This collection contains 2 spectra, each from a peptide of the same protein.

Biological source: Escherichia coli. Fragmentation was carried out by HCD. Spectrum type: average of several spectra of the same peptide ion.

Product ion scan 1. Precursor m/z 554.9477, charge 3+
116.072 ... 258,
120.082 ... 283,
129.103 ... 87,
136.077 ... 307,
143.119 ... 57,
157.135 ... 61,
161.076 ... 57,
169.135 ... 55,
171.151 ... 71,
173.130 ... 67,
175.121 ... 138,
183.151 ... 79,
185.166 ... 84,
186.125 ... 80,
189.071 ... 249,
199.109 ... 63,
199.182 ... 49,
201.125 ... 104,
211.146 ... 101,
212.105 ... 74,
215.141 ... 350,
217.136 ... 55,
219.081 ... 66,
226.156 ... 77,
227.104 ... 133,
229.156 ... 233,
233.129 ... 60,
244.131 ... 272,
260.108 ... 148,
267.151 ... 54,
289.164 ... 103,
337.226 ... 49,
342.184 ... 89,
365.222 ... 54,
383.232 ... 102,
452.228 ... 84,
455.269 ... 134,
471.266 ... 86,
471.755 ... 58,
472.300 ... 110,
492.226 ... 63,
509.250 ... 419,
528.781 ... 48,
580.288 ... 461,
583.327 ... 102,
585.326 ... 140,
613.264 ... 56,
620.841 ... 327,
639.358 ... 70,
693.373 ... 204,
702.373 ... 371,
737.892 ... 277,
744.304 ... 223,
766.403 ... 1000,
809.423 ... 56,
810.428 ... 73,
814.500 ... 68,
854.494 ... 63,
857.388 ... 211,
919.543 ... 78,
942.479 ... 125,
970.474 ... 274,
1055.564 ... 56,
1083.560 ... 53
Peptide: MGAYAIDLLLAGYGGR, carrying a sodium ion in place of a proton (+21.982 Da) at an undetermined site - high, 99%
Peak annotations: immonium Y at 136.077; a2+ at 161.076; y1+ at 175.121; b2+ at 189.071; b3+ at 260.108; y3+ at 289.164; y4+ at 452.228; y5-NH3+ at 492.226; y5+ at 509.250; y10++ at 528.781; y6+ at 580.288; y11++ at 585.326; y12++ at 620.841; y7+ at 693.373; y13++ at 702.373; y14++ at 737.892; b7+ at 744.304; y15++ at 766.403; b8+ at 857.388; y9+ at 919.543; a9+ at 942.479; b9+ at 970.474; a10+ at 1055.564; b10+ at 1083.560

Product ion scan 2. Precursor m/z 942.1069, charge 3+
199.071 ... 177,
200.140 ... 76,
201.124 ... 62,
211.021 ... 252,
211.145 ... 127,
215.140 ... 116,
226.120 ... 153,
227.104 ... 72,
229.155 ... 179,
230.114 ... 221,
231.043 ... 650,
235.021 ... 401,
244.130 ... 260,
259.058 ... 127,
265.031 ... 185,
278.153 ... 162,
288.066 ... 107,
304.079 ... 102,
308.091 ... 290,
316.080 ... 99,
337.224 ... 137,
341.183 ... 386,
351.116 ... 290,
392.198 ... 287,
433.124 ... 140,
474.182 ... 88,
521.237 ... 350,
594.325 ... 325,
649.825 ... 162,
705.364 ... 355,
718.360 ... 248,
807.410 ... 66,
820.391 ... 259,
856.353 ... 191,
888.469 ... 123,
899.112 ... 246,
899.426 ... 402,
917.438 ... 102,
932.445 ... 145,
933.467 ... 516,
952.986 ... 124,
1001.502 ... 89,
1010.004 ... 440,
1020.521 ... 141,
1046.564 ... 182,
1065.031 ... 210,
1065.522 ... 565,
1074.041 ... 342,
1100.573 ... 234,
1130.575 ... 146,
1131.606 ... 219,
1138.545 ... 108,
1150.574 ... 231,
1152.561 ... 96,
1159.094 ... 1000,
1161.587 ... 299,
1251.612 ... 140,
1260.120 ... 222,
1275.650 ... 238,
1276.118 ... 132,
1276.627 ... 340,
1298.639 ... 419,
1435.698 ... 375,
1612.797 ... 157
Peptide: C(gsh)VGIQNEQLVHHDIIDAIENMK - high, 99%
Peak annotations: y2+ at 278.153; y3+ at 392.198; y4+ at 521.237; y11++ at 649.825; y6+ at 705.364; y12++ at 718.360; y7+ at 820.391; y15++ at 888.469; y8+ at 933.467; y16++ at 952.986; y17-NH3++ at 1001.502; y17++ at 1010.004; y9+ at 1046.564; y18-H2O++ at 1065.031; y18-NH3++ at 1065.522; y18++ at 1074.041; y19++ at 1130.575; y20-NH3++ at 1150.574; b18++ at 1152.561; y20++ at 1159.094; y10+ at 1161.587; y11+ at 1298.639; y12+ at 1435.698

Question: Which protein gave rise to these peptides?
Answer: ATP-dependent 6-phosphofructokinase isozyme 1 (pfkA, P0A796).

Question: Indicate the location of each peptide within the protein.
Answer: MGAYAIDLLLAGYGGR (268-283), CVGIQNEQLVHHDIIDAIENMK (284-305).

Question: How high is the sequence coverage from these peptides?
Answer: The sequence coverage is 38 of 320 residues, equal to 12%.